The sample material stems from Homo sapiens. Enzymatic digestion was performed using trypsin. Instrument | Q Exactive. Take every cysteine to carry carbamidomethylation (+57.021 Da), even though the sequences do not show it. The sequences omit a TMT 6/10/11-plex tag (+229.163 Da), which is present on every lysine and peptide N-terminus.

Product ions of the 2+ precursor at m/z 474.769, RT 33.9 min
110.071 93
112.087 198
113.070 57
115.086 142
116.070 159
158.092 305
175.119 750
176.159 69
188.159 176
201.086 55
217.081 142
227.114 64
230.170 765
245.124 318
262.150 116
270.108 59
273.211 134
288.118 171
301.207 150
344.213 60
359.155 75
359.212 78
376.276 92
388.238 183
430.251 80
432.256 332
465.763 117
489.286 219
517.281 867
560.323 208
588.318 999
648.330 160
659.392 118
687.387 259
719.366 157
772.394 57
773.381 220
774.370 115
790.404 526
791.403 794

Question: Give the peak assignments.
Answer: 175.119 y1 +R, 262.150 y2 +S, 432.256 y4 +AV, 648.330 y6 +SE, 301.207 b1 +A, 388.238 b2 +S, 517.281 b3 +E, 588.318 b4 +A, 687.387 b5 +V, 158.092 y1-NH3, 245.124 y2-NH3, 273.211 a1, 489.286 a3, 560.323 a4, 659.392 a5, 465.763 precursor-H2O^2+, 201.086 internal EA, 217.081 internal SE, 270.108 internal SEA-H2O, 288.118 internal SEA, 112.087 imm. R-NH3, 230.170 cleaved tag

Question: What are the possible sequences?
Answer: ASEAVSR - 0.98

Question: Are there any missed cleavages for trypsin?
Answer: There are none.

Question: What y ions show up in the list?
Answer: y1, y2, y4 and y6.

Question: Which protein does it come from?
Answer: WW domain-containing oxidoreductase (WWOX, Q9NZC7), residues 161 to 167.